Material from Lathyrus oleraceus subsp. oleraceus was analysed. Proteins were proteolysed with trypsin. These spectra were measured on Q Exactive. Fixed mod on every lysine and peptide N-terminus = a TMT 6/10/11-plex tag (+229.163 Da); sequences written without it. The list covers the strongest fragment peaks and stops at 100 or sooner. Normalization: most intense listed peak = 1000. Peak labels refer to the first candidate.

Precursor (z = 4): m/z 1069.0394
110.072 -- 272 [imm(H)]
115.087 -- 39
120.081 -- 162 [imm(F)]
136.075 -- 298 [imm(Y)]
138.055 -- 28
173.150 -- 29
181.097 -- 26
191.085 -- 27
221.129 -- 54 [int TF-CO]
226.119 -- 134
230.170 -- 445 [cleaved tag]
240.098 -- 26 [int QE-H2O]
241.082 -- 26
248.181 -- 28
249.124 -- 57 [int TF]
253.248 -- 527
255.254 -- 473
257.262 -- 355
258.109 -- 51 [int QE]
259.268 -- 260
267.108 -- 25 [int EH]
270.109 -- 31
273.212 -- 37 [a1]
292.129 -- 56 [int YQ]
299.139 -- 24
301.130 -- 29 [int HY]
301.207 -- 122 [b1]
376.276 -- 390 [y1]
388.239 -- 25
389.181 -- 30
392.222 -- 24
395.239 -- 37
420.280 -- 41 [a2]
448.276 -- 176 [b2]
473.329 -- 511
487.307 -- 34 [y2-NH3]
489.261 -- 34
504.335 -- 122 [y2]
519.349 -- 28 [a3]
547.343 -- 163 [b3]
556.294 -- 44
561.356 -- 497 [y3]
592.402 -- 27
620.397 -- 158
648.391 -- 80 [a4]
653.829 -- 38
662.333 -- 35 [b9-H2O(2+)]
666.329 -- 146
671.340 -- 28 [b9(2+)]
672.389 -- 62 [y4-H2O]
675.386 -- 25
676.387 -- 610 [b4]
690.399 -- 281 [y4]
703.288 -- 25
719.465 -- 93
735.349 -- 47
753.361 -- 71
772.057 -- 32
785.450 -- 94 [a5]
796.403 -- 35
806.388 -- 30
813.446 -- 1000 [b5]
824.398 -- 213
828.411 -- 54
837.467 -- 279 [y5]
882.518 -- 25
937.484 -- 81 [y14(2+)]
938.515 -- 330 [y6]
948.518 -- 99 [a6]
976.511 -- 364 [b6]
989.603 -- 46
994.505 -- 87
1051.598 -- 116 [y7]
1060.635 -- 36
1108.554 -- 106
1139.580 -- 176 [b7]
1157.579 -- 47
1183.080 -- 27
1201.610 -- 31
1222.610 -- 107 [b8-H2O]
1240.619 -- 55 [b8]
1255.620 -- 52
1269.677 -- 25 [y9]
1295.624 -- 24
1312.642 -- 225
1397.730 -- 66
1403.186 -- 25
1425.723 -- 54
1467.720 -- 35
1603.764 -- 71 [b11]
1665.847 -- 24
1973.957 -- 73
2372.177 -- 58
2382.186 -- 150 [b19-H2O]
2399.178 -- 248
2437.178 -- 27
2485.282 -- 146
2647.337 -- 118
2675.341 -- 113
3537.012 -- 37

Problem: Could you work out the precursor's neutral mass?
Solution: Neutral mass: 4272.128 Da; formula: (m/z − 1.00728) × 4.

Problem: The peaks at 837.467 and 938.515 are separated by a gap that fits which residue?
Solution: The interval measures 101.048 and matches threonine (T), residue mass 101.048.

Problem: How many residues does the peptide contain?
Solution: Its length is 33 residues.

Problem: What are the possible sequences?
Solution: AFVEHYYTTFDTNRPGLASLYQEASMLTFEGQK
Confidence: very strong
Lower-ranked matches: none

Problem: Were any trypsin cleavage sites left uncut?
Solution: Count: 0.